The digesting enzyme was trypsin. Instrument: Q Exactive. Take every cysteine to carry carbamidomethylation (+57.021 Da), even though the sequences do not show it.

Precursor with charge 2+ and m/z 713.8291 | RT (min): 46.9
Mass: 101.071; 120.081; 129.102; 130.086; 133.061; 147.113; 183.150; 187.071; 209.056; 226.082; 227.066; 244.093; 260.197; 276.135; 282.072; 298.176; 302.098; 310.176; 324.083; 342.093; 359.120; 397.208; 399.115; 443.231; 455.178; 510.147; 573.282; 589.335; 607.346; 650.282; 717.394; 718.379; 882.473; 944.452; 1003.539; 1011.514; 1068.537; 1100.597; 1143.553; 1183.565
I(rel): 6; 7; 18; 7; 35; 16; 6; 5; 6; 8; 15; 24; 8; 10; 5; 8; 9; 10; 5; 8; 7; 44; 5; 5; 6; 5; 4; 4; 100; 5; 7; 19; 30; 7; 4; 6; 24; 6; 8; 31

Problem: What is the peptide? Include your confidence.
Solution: DQN(deam)GEFQPISYK
Confidence: high

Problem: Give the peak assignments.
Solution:
101.071  imm(Q)
120.081  imm(F)
129.102  y1-18
130.086  y1-17
147.113  y1
187.071  int GE
226.082  b2-18
227.066  b2-17
244.093  b2
276.135  int FQ
298.176  int PIS
302.098  int N(deam)GE
310.176  y2
342.093  b3-17
359.120  b3
397.208  y3
399.115  b4-17
589.335  y5-18
607.346  y5
717.394  y6-18
718.379  y6-17
882.473  y7
1011.514  y8
1068.537  y9
1183.565  y10